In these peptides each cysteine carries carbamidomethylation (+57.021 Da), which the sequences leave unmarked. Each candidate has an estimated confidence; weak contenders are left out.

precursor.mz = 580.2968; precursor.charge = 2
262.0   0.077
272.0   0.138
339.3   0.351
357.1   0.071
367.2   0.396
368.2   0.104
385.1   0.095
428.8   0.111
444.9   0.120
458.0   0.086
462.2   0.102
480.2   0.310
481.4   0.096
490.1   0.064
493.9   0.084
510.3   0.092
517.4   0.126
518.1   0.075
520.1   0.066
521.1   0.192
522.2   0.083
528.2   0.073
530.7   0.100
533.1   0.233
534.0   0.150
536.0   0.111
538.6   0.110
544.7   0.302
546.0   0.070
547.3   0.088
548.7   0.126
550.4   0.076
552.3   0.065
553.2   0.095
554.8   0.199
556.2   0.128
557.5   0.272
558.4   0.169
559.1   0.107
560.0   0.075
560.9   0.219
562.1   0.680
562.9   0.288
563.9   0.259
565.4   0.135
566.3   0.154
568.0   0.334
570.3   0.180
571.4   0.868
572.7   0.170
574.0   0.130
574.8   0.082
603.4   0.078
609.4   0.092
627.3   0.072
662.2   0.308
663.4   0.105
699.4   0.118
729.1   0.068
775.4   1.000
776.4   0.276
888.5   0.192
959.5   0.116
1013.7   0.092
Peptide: EAAILEAEADK [99%]
PTMs: none
Elemental formula: C49H82N12O20
Monoisotopic mass: 1158.5768 Da
Bond coverage: 7 of 10
Order not shown by the fragments: E1-A2, E8-A9, D10-K11
Matched peaks:
- y7, 775.4
- prec-18^2, 571.4
- b4-18, 367.2
- y9^2 or b5-18, 480.2
- y6, 662.2
- y7 isotope, 776.4
- y5, 533.1
- y8, 888.5
- b3, 272.0
- y8^2, 444.9
- y9, 959.5
- y6 isotope, 663.4
- b4-18 isotope, 368.2
- y4, 462.2
- b4, 385.1
- b6-18, 609.4
- y2, 262.0
- b6, 627.3
- a4, 357.1

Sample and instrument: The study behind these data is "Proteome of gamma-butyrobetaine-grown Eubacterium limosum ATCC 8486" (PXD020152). This one is from Eubacterium limosum. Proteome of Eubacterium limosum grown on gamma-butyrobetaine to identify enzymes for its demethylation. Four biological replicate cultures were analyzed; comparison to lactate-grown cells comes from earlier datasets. Recorded for this sample: strain: ATCC 8486; genome: CP019962.1; material: cells; treatment: gamma-butyrobetaine as growth substrate; dose: 50 mM; medium: defined anaerobic low salt medium. Digestion protease: trypsin. MS instrument: Orbitrap Fusion. Fragments were measured at unit resolution, so match them within 0.5 m/z.